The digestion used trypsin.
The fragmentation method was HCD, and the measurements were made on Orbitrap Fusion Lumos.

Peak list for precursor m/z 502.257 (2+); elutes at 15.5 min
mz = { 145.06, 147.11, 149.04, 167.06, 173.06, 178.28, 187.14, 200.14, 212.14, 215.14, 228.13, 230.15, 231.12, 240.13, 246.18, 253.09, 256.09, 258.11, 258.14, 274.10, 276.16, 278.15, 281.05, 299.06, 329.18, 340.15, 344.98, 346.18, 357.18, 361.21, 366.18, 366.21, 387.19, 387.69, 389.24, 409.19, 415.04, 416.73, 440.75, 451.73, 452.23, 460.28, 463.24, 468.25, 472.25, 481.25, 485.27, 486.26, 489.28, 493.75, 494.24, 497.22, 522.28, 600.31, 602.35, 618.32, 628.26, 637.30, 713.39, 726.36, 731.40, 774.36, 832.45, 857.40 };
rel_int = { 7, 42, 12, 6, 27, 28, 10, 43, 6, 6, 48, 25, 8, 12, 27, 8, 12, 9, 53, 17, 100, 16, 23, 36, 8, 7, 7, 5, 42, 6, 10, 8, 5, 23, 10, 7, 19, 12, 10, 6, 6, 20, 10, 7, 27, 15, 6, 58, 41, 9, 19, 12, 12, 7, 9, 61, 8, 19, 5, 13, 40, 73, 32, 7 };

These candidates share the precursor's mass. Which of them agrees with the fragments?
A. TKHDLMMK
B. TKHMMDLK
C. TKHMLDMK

TKHDLMMK, candidate A. b and y ions matched: 11 for A, 7 for B and 9 for C.

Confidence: 0.99
Peaks accounted for:
  147.11 y1
  212.14 b2-H2O
  230.15 b2
  278.15 y2
  366.18 int(HDL)
  387.69 y6 2+
  409.19 y3
  451.73 y7 2+
  452.23 y7 2+ M+1
  497.22 int(HDLM)
  522.28 y4
  637.30 y5
  726.36 b6
  774.36 y6
  857.40 b7